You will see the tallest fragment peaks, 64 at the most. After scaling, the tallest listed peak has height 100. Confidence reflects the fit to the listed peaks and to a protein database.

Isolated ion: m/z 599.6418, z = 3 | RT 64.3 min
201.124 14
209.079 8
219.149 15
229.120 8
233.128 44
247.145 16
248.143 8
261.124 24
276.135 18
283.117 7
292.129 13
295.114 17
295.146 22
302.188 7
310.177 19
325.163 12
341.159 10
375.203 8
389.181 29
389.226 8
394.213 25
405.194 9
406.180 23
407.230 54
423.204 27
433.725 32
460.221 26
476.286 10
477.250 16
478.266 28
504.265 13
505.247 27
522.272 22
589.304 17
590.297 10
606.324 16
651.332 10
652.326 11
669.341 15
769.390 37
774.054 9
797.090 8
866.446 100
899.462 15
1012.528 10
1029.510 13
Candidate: QFFVFVYPYQAPYK, probability 99%
Modifications: none; Molecular formula: C93H121N17O20; Calculated monoisotopic mass: 1795.8974 Da; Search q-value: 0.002; Protein match: Arylphorin-like (LOC113516215, A0ABM3N0F0); Location: 624-637; Neutral mass: 1795.904 Da
Peak assignments:
219.149 → int FV-CO
233.128 → int YP-CO
247.145 → int FV
248.143 → a2
261.124 → int YP
276.135 → b2
292.129 → int YQ
295.146 → int FF
310.177 → y2
389.181 → int PYQ
394.213 → int FFV
405.194 → b3-H2O
406.180 → b3-NH3
407.230 → y3
423.204 → b3
433.725 → y7 2+
460.221 → int PYQA
478.266 → y4
504.265 → b4-H2O
505.247 → b4-NH3
522.272 → b4
589.304 → y5-NH3
606.324 → y5
651.332 → b5-H2O
669.341 → b5
769.390 → y6
866.446 → y7
1029.510 → y8

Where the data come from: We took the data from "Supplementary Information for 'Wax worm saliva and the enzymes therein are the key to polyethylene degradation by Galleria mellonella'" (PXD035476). The sample originates from Galleria mellonella. Saliva diluted in Tris-Cl/NaCl/DTT/glycerol buffer; tryptic peptides separated on Easy-nLC 1000 with PepMap C18 (15 cm), 60 min gradient; Q Exactive HF, data-dependent top-15 HCD, positive mode; Sequest/Proteome Discoverer search. Recorded for this sample: material: saliva; time: larva; medium: beeswax. Proteolysis was carried out with trypsin. Instrument | Q Exactive HF.